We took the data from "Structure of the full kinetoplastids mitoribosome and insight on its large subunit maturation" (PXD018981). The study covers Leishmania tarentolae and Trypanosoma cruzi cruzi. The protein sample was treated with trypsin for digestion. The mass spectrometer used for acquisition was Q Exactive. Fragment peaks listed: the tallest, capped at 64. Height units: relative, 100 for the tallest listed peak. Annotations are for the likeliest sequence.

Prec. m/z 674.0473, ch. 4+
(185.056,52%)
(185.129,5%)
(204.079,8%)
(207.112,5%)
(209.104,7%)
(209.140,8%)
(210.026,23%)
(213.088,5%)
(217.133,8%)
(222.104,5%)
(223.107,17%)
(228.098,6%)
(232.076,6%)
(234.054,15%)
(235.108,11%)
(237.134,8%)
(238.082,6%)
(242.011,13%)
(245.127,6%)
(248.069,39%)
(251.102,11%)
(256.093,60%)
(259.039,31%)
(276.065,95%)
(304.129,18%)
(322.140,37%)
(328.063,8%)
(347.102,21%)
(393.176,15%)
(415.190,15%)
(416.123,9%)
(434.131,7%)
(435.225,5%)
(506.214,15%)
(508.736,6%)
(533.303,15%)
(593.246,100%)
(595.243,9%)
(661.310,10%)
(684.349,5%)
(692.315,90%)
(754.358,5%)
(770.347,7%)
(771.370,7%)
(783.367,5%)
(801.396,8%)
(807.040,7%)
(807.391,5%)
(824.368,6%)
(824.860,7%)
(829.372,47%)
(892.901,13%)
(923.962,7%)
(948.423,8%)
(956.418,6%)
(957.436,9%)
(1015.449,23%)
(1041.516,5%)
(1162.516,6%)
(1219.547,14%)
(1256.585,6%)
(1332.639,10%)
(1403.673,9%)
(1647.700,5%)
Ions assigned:
185.129: int(AL)
204.079: int(C(+57.02)A-CO)
207.112: int(YA-CO)
209.104: int(HA)
209.140: int(HV-CO)
223.107: int(SY-CO)
232.076: int(C(+57.02)A)
235.108: int(YA)
237.134: int(HV)
248.069: a2
251.102: int(SY)
276.065: b2
304.129: int(ASY-H2O)
322.140: int(ASY)
347.102: b3
393.176: int(ASYA)
415.190: y7 2+
416.123: b4-H2O
434.131: b4
435.225: int(SYAL)
506.214: y4
593.246: y5
692.315: y6
824.368: y14 2+
829.372: y7
892.901: y15 2+
948.423: y16-NH3 2+
1015.449: y8
1162.516: y9
1219.547: y10
1332.639: y11
Top candidate: DC(+57.02)ASYALQHADELGFWHVSGNC(+57.02)R (near certain, 99%)
Modifications: carbamidomethylation on C2 and carbamidomethylation on C22 | Formula: C115H165N35O37S2 | Mass error: +2.0 ppm | Backbone bonds with an ion: 13 of 22 | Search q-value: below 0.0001 | Measured neutral mass: 2692.160 Da